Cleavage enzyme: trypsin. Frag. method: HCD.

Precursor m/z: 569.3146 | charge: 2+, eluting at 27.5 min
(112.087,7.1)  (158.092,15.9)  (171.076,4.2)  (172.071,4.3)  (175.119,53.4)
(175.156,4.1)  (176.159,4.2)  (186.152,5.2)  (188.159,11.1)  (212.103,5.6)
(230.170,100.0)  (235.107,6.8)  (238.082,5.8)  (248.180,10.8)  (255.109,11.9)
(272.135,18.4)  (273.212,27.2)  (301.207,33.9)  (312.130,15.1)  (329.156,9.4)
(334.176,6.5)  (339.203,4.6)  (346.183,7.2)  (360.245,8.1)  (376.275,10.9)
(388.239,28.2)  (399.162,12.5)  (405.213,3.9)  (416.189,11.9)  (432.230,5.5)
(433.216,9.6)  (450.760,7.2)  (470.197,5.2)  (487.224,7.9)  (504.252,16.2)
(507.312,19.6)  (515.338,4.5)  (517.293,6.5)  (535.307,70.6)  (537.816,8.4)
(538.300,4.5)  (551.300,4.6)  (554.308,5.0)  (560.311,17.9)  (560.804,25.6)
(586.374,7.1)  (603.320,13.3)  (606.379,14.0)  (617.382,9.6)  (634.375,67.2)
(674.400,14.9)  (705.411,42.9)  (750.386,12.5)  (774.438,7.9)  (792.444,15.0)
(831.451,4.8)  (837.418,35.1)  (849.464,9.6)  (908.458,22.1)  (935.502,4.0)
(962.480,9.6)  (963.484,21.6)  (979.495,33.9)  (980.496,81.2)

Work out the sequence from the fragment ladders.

A precursor at m/z 569.3146 with charge 2+ means a neutral mass of 1136.615 Da.

Reading the y ions from the C-terminus, with water plus a proton (19.018) as the start:
y1 175.119: +156.101 = R
y3 346.183: +171.064 = tentatively G + N, order unknown
y4 433.216: +87.033 = S
y5 504.252: +71.036 = A
y6 603.320: +99.068 = V
y7 750.386: +147.066 = F
y8 837.418: +87.032 = S
From the last y ion to the whole peptide (MH+): 300.20 = A with the terminal +229.16

b ladder, starting at 1.007 for a proton, read from the N-terminus:
b1 301.207: +300.200 = A with the terminal +229.16
b2 388.239: +87.032 = S
b3 535.307: +147.068 = F
b4 634.375: +99.068 = V
b5 705.411: +71.036 = A
b6 792.444: +87.033 = S
b7 849.464: +57.020 = G
From: last b ion; to: whole peptide (MH+ - H2O); difference: 270.15 = tentatively N + R, order unknown

Given the precursor mass, the b ion at 849.464 and the y ion at 175.119 break bonds that are 114.05 apart: N

Match: [TMT6plex]-ASFVASGNR, calculated mass 1136.614 Da.

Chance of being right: 99%
Annotation: immonium R-NH3 (112.087), y1-NH3 (158.092), GN internal (172.071), y1 (175.119), whole tag (230.170), SF internal (235.107), y2-NH3 (272.135), a1 (273.212), b1 (301.207), y3-NH3 (329.156), SFV internal (334.176), y3 (346.183), a2 (360.245), b2 (388.239), SFVA internal (405.213), y4-NH3 (416.189), y4 (433.216), y5-NH3 (487.224), y5 (504.252), a3 (507.312), b3-H2O (517.293), b3 (535.307), prec-H2O++ (560.311), prec-NH3++ (560.804), y6 (603.320), a4 (606.379), b4 (634.375), b5 (705.411), y7 (750.386), b6-H2O (774.438), b6 (792.444), b7-H2O (831.451), y8 (837.418), b7 (849.464)